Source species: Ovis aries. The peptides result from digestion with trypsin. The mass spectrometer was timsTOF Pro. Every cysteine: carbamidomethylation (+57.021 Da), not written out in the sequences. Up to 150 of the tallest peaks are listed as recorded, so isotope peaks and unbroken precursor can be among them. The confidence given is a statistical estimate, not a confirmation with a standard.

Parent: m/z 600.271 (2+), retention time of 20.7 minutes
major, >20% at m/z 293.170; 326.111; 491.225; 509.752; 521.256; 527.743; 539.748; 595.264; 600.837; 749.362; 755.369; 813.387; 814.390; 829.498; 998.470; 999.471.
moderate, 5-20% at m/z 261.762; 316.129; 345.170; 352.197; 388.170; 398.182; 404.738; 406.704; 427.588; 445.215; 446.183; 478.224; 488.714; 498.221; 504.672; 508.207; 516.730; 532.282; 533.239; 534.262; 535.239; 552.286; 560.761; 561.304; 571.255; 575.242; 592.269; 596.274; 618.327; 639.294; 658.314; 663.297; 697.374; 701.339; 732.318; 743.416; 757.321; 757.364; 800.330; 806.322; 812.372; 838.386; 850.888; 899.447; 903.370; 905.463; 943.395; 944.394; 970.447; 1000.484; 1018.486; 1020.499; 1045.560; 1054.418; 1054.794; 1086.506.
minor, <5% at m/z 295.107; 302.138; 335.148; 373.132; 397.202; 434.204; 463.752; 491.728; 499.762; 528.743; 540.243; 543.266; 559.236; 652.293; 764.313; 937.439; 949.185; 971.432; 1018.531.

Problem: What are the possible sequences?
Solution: NSWGPHWGMK
How sure: 98%

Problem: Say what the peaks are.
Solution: 521.256 y4, 658.314 y5 +H, 755.369 y6 +P, 998.470 y8 +WG, 398.182 y7-NH3(2+), 491.225 y8-NH3(2+), 491.728 y8-NH3(2+) iso1, 999.471 y8 iso1

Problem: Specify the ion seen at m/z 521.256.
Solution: The peak at m/z 521.256 is the ion y4, which here means the last 4 residues (WGMK), charge 1+.